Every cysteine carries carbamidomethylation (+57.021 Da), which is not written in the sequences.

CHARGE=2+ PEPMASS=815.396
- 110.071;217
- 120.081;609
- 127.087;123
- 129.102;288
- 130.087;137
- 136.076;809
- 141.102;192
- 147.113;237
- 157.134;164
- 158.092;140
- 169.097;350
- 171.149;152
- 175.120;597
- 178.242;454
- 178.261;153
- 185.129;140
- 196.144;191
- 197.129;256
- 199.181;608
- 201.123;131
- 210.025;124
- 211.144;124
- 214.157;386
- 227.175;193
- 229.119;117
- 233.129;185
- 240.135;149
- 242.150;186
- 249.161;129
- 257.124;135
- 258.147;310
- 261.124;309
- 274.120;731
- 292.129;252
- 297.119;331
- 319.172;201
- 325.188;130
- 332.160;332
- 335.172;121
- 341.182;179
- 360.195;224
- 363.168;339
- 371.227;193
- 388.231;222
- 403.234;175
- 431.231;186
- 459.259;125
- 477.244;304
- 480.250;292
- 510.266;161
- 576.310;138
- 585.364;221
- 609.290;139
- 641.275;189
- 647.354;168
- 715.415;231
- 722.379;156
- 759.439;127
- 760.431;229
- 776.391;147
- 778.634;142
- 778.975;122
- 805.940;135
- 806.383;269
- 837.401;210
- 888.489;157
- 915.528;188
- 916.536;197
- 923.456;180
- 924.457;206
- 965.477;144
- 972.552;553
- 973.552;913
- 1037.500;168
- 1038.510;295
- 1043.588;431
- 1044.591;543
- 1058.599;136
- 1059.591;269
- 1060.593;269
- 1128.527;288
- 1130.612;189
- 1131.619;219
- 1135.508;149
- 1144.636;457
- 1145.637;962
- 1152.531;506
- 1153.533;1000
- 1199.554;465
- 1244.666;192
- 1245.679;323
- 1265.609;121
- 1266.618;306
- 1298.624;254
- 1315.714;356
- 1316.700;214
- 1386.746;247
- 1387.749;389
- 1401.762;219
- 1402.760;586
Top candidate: APYVAYQDLEGFEK
Conf.: 0.99
Mods: none; Chemical formula: C76H108N16O24; Calculated monoisotopic mass: 1628.7722 Da; Backbone bonds with an ion: 9 of 13; Species: Moorella thermoacetica; Residues the ladder does not order: A1-P2, Y6-Q7, G11-E13
Assignments: 147.11 y1 | 480.25 y4 | 609.29 y5 | 722.38 y6 | 837.40 y7 | 1128.53 y9 | 1199.55 y10 | 1298.62 y11 | 169.10 b2 | 332.16 b3 | 431.23 b4 | 129.10 y1-H2O | 130.09 y1-NH3 | 258.15 y2-H2O | 141.10 a2 | 403.23 a4 | 806.38 precursor-H2O++ | 120.08 Imm-F | 136.08 Imm-Y

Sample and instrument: The sample was prepared from Moorella thermoacetica ATCC 39073. Sample details: strain: ATCC 39073. Proteins were subjected to digestion with trypsin. Peptides were fragmented with HCD and the spectra were recorded on Orbitrap Fusion Lumos.